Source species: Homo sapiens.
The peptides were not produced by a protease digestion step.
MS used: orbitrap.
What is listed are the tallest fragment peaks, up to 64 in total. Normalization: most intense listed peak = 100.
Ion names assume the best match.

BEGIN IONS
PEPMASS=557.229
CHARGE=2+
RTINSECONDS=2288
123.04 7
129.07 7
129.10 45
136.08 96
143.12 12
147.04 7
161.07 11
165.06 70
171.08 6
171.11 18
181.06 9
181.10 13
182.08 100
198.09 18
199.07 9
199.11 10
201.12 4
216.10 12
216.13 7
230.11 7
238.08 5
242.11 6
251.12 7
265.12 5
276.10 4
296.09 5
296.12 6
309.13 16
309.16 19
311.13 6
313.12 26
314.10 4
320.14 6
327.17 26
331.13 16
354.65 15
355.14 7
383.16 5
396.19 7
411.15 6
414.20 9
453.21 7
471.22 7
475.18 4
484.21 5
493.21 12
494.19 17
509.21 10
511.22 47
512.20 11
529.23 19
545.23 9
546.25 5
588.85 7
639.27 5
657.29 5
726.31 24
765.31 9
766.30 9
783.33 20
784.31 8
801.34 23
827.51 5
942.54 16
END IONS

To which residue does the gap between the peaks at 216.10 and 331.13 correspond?
The match is aspartate (D): gap 115.03, residue mass 115.03.

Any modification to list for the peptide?
The answer is no.

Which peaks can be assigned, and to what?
{"182.08": "y1", "783.33": "y7", "216.10": "b2", "331.13": "b3", "529.23": "b5", "657.29": "b6", "801.34": "b8", "766.30": "y7-17", "198.09": "b2-18", "199.07": "b2-17", "314.10": "b3-17", "411.15": "b4-17", "511.22": "b5-18", "512.20": "b5-17", "639.27": "b6-18", "726.31": "b7-18", "784.31": "b8-17", "171.11": "internal PT-28", "181.10": "internal PT-18", "199.11": "internal PT", "230.11": "internal TQ", "276.10": "internal SGM", "309.16": "internal PTQ-18", "327.17": "internal PTQ", "414.20": "internal PTQS", "471.22": "internal PTQSG", "136.08": "imm(Y)"}

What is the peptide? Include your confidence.
QSDPTQSGMY
ID confidence: 99%

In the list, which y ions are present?
y1 and y7.